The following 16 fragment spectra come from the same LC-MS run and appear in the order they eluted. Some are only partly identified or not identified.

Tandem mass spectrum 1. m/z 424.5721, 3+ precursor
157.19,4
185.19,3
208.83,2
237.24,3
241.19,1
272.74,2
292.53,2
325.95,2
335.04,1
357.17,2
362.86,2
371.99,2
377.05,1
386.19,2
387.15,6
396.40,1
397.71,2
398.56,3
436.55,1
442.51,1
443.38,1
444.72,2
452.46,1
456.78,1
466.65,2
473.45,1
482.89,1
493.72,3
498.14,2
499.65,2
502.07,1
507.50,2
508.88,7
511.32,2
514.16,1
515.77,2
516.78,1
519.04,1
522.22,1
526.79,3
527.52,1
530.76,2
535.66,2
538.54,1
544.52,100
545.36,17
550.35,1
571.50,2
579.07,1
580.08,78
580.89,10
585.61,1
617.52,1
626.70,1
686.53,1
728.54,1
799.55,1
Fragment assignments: 237.24 (y3++ +IK(cam)R); 444.72 (y6++ +REE); 508.88 (y7++ +E); 544.52 (y8++ +A); 580.08 (y9++ +A); 387.15 (y9+++); 185.19 (b2 +IA)
Sequence: IAAEREEIK(cam)R (possible); alternatively IAAERE(cam)EIKR (unlikely); alternatively IAAE(cam)REEIKR (unlikely)
Too few site-determining ions to place the modification firmly.

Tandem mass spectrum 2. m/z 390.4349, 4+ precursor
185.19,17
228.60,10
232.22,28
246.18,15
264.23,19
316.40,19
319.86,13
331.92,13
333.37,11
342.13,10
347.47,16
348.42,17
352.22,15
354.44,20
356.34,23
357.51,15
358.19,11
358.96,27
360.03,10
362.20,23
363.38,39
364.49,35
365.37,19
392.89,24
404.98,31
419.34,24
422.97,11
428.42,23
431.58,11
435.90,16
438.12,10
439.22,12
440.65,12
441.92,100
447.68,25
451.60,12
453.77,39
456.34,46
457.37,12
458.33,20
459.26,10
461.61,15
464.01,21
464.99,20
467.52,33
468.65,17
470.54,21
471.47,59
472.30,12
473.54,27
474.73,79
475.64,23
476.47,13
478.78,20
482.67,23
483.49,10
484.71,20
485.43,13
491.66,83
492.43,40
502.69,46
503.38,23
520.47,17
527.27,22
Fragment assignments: 456.34 (y3 +SH(cam)R); 527.27 (y4 +A); 392.89 (y7++ +GSI); 474.73 (y8++ +Y); 502.69 (y9++ +G); 404.98 (y11+++ +AH); 471.47 (y13+++ +AQ); 457.37 (y3 M+1)
Sequence: M(ox)AQAHGYGSIASH(cam)R (likely)

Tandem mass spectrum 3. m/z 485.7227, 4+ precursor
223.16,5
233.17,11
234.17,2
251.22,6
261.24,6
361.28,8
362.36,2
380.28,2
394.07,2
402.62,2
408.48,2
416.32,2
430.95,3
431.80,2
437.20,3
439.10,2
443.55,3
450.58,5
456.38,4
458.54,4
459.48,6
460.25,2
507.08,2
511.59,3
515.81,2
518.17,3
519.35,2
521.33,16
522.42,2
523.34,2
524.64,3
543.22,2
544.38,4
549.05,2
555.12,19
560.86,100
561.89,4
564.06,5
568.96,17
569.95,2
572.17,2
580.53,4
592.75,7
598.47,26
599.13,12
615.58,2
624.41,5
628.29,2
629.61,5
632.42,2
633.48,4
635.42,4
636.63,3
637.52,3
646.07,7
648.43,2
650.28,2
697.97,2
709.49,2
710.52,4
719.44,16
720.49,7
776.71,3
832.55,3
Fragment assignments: 361.28 (y2 +WR); 521.33 (y3 +C(cam)); 568.96 (y8++); 560.86 (y12+++); 598.47 (y13+++ +I); 233.17 (a2); 362.36 (y2 M+1); 522.42 (y3 M+1)
Sequence: FIKD(cam)NEDKQDEC(cam)WR (possible); alternatively FIK(cam)DNEDKQDEC(cam)WR (unlikely); alternatively FIKDNE(cam)DKQDEC(cam)WR (unlikely)
Too few site-determining ions to place the modification firmly.

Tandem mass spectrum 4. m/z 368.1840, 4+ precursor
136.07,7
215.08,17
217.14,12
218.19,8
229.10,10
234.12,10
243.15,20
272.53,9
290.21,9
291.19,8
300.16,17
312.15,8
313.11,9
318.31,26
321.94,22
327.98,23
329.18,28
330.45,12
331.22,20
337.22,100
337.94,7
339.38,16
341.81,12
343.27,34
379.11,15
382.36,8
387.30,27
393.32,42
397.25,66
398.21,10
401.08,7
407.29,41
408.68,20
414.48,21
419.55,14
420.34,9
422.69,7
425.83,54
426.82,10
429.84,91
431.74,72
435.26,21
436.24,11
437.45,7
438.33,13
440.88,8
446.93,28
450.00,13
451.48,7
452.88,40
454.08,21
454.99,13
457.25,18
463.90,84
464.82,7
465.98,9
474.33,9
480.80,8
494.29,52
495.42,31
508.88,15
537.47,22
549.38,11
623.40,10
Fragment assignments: 234.12 (y2 +SK); 397.25 (y3 +Y); 329.18 (y5++ +LM(ox)); 229.10 (b2 +ID); 494.29 (b4 +HK); 407.29 (b6++ +FD(cam)); 463.90 (b7++ +L); 537.47 (b8++ +M(ox)); 312.15 (b5-H2O++); 136.07 (imm(Y)); 398.21 (y3 M+1)
Sequence: IDHKFD(cam)LM(ox)YSK (possible); alternatively IDH(cam)KFDLM(ox)YSK (unlikely)
Too few site-determining ions to place the modification firmly.

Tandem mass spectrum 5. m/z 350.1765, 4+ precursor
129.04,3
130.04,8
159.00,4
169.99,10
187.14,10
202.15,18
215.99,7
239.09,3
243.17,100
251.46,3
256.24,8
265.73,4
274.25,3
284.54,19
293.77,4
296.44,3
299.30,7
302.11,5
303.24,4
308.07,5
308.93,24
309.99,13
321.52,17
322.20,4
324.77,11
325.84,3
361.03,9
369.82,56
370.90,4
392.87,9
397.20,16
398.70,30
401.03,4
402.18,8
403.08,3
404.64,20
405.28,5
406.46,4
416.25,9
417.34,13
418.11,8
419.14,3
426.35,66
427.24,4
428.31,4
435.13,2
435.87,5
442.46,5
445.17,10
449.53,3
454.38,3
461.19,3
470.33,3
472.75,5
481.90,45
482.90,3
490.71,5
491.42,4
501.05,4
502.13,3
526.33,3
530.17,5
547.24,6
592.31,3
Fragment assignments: 397.20 (y3 +HLK); 369.82 (y5++ +FH(cam)); 426.35 (y6++ +I); 547.24 (b4); 243.17 (y2-NH3); 481.90 (y7-H2O++); 404.64 (b6++ or y9+++)
Sequence: WC(cam)AEIFH(cam)HLK (possible); alternatively WC(cam)AEIFHH(cam)LK (unlikely)
Too few site-determining ions to place the modification firmly.

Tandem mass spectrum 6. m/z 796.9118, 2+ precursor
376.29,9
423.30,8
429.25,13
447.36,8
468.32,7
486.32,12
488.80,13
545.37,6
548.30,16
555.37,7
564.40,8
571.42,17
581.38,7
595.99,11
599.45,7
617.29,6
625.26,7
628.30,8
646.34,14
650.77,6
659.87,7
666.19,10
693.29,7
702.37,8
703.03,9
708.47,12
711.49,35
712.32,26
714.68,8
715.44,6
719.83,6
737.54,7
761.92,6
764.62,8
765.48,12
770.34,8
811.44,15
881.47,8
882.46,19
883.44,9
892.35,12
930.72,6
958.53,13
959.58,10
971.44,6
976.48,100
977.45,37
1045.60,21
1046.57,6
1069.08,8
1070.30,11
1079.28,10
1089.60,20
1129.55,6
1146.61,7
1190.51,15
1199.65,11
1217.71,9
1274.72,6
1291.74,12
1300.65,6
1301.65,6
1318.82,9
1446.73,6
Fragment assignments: 376.29 (y3 +TQK); 447.36 (y4 +A); 548.30 (y5 +T); 711.49 (y6 +Y); 976.48 (y8 +H(cam)A); 488.80 (y8++); 1089.60 (y9 +I); 545.37 (y9++); 1190.51 (y10 +T); 595.99 (y10++); 1291.74 (y11 +T); 646.34 (y11++); 617.29 (b6); 811.44 (b7 +H(cam)); 882.46 (b8 +A); 1045.60 (b9 +Y); 1146.61 (b10 +T); 1217.71 (b11 +A); 659.87 (b12++ +T); 1446.73 (b13 +Q); 429.25 (y4-H2O); 693.29 (y6-H2O); 765.48 (y7-NH3); 958.53 (y8-H2O); 1274.72 (y11-NH3); 703.03 (y12-H2O++); 486.32 (b5-H2O); 599.45 (b6-H2O); 1129.55 (b10-NH3); 1199.65 (b11-H2O); 1300.65 (b12-H2O); 883.44 (b8 M+1); 959.58 (y8-H2O M+1); 977.45 (y8 M+1); 1046.57 (b9 M+1)
Sequence: GLMTTIH(cam)AYTATQK (probable)

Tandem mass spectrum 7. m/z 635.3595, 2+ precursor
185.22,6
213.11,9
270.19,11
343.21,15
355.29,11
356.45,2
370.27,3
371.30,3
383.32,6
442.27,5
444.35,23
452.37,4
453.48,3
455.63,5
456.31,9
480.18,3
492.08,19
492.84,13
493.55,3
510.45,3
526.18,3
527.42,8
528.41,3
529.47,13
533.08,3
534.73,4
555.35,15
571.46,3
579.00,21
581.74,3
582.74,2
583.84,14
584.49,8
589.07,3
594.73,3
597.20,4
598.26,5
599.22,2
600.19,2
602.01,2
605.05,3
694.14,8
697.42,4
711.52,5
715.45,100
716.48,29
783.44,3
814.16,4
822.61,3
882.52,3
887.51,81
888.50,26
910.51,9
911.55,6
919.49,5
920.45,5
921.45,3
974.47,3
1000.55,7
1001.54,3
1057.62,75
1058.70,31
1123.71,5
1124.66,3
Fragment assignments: 715.45 (y6); 887.51 (y7 +D(cam)); 444.35 (y7++); 1000.55 (y8 +L); 1057.62 (y9 +G); 529.47 (y9++); 579.00 (y10++ +V); 213.11 (b2 +LV); 270.19 (b3 +G); 383.32 (b4 +L); 555.35 (b5 +D(cam)); 882.52 (b8 +PTE); 1123.71 (b10 +QL); 370.27 (y3-H2O); 697.42 (y6-H2O); 185.22 (a2); 355.29 (a4); 716.48 (y6 M+1); 888.50 (y7 M+1); 1001.54 (y8 M+1); 1058.70 (y9 M+1); 1124.66 (b10 M+1)
Sequence: LVGLD(cam)PTEQLK (probable)

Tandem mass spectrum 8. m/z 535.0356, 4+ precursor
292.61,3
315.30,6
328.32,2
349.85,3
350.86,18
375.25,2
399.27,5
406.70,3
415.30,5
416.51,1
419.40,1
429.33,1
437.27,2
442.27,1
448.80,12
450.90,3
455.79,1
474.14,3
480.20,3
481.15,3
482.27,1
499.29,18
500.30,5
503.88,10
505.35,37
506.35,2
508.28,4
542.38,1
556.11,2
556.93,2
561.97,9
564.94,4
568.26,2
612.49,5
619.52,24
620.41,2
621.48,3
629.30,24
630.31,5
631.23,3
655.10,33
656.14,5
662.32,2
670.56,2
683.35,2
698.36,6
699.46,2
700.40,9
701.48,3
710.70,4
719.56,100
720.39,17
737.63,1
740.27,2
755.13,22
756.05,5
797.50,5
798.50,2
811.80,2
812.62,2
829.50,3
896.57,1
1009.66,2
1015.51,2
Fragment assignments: 698.36 (y6); 448.80 (y8++ +VV); 505.35 (y9++ +I); 561.97 (y10++ +I); 619.52 (y11++ +D); 655.10 (y12++ +A); 719.56 (y13++ +E); 755.13 (y14++ +A); 503.88 (y14+++); 629.30 (b6); 700.40 (b7 +A); 350.86 (b7++); 829.50 (b8 +E); 1015.51 (b10 +AD); 564.94 (b11++ +I); 621.48 (b12++ +I); 683.35 (b7-NH3); 499.29 (b5-NH3 or b10-H2O++); 630.31 (b6 M+1); 699.46 (y6 M+1); 701.48 (b7 M+1)
Sequence: KSDANLAEADIIVVN(deam)GHEIK (likely)

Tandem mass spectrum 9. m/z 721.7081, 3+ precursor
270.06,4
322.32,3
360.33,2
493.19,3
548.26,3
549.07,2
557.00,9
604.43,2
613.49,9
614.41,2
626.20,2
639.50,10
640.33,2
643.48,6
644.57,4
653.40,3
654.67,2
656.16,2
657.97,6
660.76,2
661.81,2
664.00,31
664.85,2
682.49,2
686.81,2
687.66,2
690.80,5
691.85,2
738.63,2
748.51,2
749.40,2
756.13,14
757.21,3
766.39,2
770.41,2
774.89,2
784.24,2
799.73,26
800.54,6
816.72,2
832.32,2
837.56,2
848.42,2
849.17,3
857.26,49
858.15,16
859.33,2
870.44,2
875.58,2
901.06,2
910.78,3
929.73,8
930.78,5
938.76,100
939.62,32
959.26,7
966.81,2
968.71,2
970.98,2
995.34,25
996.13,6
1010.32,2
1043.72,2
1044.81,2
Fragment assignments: 643.48 (y5); 870.44 (y7 +NL); 557.00 (y9++ +QN); 613.49 (y10++ +L); 756.13 (y13++ +LAT); 799.73 (y14++ +S); 857.26 (y15++ +D); 938.76 (y16++ +Y); 653.40 (b6); 929.73 (y16-H2O++); 748.51 (b7-H2O); 664.00 (y11++ or y17+++); 995.34 (y17++ or b18++)
Sequence: SSIYDSLATLQNNLPGE(cam)KR (possible); alternatively SSIYDSLATLQNNLPGEK(cam)R (unlikely)
Too few site-determining ions to place the modification firmly.

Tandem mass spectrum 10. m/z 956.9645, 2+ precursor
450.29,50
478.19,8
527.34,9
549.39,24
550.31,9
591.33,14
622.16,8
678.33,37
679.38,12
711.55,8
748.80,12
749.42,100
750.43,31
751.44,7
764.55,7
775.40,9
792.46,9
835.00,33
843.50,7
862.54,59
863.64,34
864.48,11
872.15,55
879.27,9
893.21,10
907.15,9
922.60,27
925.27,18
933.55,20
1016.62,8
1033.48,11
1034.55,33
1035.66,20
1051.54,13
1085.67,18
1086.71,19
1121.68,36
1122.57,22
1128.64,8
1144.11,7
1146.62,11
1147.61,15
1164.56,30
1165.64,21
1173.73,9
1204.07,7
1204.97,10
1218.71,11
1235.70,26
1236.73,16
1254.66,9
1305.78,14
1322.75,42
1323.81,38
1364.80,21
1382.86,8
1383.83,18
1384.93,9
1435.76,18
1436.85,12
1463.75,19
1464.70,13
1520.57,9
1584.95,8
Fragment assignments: -
Sequence: no confident match

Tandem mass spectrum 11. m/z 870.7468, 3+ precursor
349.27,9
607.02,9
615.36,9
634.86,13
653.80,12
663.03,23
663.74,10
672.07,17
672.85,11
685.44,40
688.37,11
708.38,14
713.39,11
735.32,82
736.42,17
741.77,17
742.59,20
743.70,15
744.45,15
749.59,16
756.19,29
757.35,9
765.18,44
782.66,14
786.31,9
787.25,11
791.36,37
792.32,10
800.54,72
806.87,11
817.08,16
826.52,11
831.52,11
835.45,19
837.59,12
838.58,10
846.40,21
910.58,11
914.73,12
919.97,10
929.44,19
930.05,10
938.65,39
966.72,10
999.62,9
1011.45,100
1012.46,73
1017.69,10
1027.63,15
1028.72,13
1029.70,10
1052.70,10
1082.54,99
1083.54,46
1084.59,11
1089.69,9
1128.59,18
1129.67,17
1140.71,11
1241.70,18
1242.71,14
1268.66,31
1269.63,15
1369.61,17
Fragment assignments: 349.27 (y3 +MAK); 735.32 (y7); 1011.45 (y9 +FE); 1082.54 (y10 +A); 1268.66 (y12 +N(deam)A); 634.86 (y12++); 1369.61 (y13 +T); 685.44 (y13++); 741.77 (y14++ +I); 806.87 (y15++ +E); 999.62 (b9); 1128.59 (b10 +E); 1241.70 (b11 +I); 672.07 (b12++ +T); 765.18 (b14++ +N(deam)A); 800.54 (b15++ +A); 938.65 (b17++ +FE); 846.40 (y8-H2O); 910.58 (b8-H2O); 663.03 (b12-H2O++); 791.36 (b15-H2O++); 929.44 (b17-H2O++); 736.42 (y7 M+1); 1012.46 (y9 M+1); 1083.54 (y10 M+1); 1242.71 (b11 M+1); 1269.63 (y12 M+1)
Sequence: AYHEQLSVAEITN(deam)AAFEPASMMAK (probable)

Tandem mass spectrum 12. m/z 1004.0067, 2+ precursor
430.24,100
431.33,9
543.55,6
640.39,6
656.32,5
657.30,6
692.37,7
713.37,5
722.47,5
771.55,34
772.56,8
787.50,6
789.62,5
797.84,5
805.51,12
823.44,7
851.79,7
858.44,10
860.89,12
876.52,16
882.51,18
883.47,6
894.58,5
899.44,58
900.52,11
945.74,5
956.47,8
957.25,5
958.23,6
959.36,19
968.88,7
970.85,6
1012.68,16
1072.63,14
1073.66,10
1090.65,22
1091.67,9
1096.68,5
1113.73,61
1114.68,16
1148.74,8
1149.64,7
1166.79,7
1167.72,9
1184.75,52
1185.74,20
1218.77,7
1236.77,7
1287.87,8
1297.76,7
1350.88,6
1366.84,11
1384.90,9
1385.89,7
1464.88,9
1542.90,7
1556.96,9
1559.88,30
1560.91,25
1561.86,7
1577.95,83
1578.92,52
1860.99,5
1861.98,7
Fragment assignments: 430.24 (y4); 543.55 (y5 +L); 771.55 (y7 +NN); 899.44 (y8 +Q); 1012.68 (y9 +L); 1113.73 (y10 +T); 1184.75 (y11 +A); 1297.76 (y12 +L); 1384.90 (y13 +S); 1556.96 (y14 +D(cam)); 860.89 (y15++ +Y); 823.44 (b7); 894.58 (b8 +A); 1236.77 (b11 +TLQ); 1350.88 (b12 +N); 1464.88 (b13 +N); 1577.95 (b14 +L); 1860.99 (b17 +PGE); 882.51 (y8-NH3); 1096.68 (y10-NH3); 1166.79 (y11-H2O); 1167.72 (y11-NH3); 1366.84 (y13-H2O); 692.37 (b6-H2O); 805.51 (b7-H2O); 876.52 (b8-H2O); 1090.65 (b10-H2O); 1218.77 (b11-H2O); 1559.88 (b14-H2O); 431.33 (y4 M+1); 772.56 (y7 M+1); 883.47 (y8-NH3 M+1); 900.52 (y8 M+1); 1091.67 (b10-H2O M+1); 1114.68 (y10 M+1); 1185.74 (y11 M+1); 1385.89 (y13 M+1); 1578.92 (b14 M+1); 1861.98 (b17 M+1)
Sequence: SSIYD(cam)SLATLQNNLPGEK (probable)

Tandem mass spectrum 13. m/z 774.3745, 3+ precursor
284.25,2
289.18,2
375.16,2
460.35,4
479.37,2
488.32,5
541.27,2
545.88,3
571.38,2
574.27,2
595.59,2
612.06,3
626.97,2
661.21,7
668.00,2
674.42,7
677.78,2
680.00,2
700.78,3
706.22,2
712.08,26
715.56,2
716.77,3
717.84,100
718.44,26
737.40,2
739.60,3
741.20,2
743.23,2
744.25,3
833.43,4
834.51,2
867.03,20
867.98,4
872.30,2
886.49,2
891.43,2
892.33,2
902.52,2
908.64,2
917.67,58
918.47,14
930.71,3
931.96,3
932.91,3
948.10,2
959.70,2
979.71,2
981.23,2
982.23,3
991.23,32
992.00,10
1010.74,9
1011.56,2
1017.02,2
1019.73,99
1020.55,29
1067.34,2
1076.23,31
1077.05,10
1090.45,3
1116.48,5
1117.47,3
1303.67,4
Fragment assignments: 289.18 (y2 +NR); 541.27 (y4 +HD); 1090.45 (y9); 545.88 (y9++); 867.03 (y14++); 917.67 (y15++ +T); 991.23 (y16++ +F); 1019.73 (y17++ +G); 1076.23 (y18++ +L); 717.84 (y18+++); 284.25 (b3 +GIL); 488.32 (b5 +GF); 1010.74 (y17-H2O++); 712.08 (y18-H2O+++ or y18-NH3+++)
Sequence: GILGFTD(cam)EELVSTDFVHDNR (possible); alternatively GILGFTDEELVSTD(cam)FVHDNR (unlikely); alternatively GILGFTDEE(cam)LVSTDFVHDNR (unlikely); alternatively GILGFTDE(cam)ELVSTDFVHDNR (unlikely)
Too few site-determining ions to place the modification firmly.

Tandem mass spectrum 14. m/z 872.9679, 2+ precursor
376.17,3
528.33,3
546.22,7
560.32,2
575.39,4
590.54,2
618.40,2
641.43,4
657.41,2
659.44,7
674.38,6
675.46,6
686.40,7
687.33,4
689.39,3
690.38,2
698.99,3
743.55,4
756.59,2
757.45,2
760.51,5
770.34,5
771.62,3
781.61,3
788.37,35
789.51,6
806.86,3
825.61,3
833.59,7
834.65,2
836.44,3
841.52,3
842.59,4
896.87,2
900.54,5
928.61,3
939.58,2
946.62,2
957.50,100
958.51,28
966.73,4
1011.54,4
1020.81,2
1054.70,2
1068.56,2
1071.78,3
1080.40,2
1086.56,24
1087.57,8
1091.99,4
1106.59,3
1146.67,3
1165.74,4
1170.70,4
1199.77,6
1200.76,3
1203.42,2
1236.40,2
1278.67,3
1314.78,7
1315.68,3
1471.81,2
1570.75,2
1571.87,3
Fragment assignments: 575.39 (y4); 674.38 (y5 +V); 957.50 (y8 +PSV); 1086.56 (y9 +E); 1199.77 (y10 +L); 546.22 (b5); 659.44 (b6 +L); 788.37 (b7 +E); 1071.78 (b10 +PSV); 1170.70 (b11 +V); 1471.81 (b13 +D(cam)E); 1570.75 (b14 +V); 657.41 (y5-NH3); 842.59 (y7-H2O); 939.58 (y8-H2O); 1068.56 (y9-H2O); 528.33 (b5-H2O); 641.43 (b6-H2O); 770.34 (b7-H2O); 760.51 (a7); 789.51 (b7 M+1); 958.51 (y8 M+1); 1087.57 (y9 M+1); 1200.76 (y10 M+1)
Sequence: AVFLDLEPSVVD(cam)EVR (possible); alternatively AVFLDLEPSVVDE(cam)VR (unlikely)
Too few site-determining ions to place the modification firmly.

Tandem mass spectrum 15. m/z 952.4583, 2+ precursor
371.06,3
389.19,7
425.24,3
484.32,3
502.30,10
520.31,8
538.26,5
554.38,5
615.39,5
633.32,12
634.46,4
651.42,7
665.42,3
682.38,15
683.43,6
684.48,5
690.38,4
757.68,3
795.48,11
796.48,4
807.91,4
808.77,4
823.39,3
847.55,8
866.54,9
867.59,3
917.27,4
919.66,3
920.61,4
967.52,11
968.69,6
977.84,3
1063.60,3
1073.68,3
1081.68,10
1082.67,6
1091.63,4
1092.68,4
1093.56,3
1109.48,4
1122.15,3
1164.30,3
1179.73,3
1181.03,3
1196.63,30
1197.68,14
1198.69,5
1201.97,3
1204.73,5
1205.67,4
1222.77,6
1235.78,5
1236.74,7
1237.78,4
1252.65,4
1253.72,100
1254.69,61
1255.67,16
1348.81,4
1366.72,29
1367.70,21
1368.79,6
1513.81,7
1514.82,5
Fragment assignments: 425.24 (y3 +MFK); 554.38 (y4 +E); 682.38 (y5 +Q); 795.48 (y6 +I); 866.54 (y7 +A); 967.52 (y8 +T); 484.32 (y8++); 1081.68 (y9 +N); 1196.63 (y10 +N(deam)); 1253.72 (y11 +G); 1366.72 (y12 +I); 1513.81 (y13 +F); 538.26 (b5); 651.42 (b6 +I); 823.39 (b8 +GN(deam)); 1109.48 (b11 +NTA); 1222.77 (b12 +I); 665.42 (y5-NH3); 1063.60 (y9-H2O); 1348.81 (y12-H2O); 520.31 (b5-H2O); 633.32 (b6-H2O); 690.38 (b7-H2O); 1091.63 (b11-H2O); 1204.73 (b12-H2O); 634.46 (b6-H2O M+1); 683.43 (y5 M+1); 796.48 (y6 M+1); 867.59 (y7 M+1); 968.69 (y8 M+1); 1082.67 (y9 M+1); 1197.68 (y10 M+1); 1254.69 (y11 M+1); 1367.70 (y12 M+1); 1514.82 (y13 M+1)
Sequence: MSATFIGN(deam)NTAIQEMFK (probable); alternatively MSATFIGNN(deam)TAIQEMFK (unlikely)
Too few site-determining ions to place the modification firmly.

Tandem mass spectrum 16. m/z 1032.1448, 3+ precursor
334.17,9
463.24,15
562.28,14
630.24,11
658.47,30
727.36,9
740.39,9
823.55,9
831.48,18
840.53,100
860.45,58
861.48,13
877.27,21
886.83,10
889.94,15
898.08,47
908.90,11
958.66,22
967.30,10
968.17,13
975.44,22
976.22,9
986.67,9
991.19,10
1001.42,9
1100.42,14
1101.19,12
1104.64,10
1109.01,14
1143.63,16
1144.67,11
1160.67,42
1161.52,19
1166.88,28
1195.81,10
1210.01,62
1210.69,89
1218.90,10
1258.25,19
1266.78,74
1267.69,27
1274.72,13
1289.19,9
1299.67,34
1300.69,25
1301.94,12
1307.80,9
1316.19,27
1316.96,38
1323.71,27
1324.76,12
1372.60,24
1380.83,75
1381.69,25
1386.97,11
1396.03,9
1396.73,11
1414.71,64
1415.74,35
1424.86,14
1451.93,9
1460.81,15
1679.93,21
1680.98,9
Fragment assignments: 658.47 (y5); 860.45 (y7 +SD); 975.44 (y8 +D); 1160.67 (y10 +QG); 1323.71 (y11 +Y); 1424.86 (y12 +T); 1679.93 (y15 +PTG); 840.53 (y15++); 898.08 (y16++ +D); 1166.88 (y21++); 1210.01 (y22++ +S); 1266.78 (y23++ +I); 1316.19 (y24++ +V); 1380.83 (y25++ +E); 334.17 (b2 +FW); 463.24 (b3 +E); 562.28 (b4 +V); 1299.67 (b11); 1414.71 (b12 +D); 1218.90 (b22++); 1396.03 (b25++ +LQL); 831.48 (y15-H2O++); 1396.73 (b12-H2O); 958.66 (b17-H2O++ or y8-NH3); 1143.63 (b9 or y10-NH3); 861.48 (y7 M+1); 1161.52 (y10 M+1); 1300.69 (b11 M+1); 1324.76 (y11 M+1); 1415.74 (b12 M+1); 1680.98 (y15 M+1)
Sequence: FWEVISDEHGVDPTGTYQGDSDLQLER as its M+1 isotope (probable)

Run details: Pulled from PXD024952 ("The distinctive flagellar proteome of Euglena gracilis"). The sample under study is from Euglena gracilis. Proteomic study of the flagella and pellicle of the photosynthetic protist Euglena gracilis. Isolated flagellar and pellicle fractions were each compared with whole cell lysate, three replicates each, to find proteins enriched in each fraction. Flagella released by ethanol treatment and collected by differential centrifugation; pellicle isolated by sonication and sucrose gradient; whole cell lysate by sonication. Short in-gel SDS-PAGE with tryptic digest; nano LC-MS/MS on Orbitrap Velos Pro. Conditions of this sample: strain: Z1; medium: Hutner's medium; material: flagellar fraction. Peptides were generated by digestion with trypsin. Instrument used: LTQ Orbitrap Velos. Fragmentation used: CID. Fragment masses are of low resolution, good to about 0.5 m/z.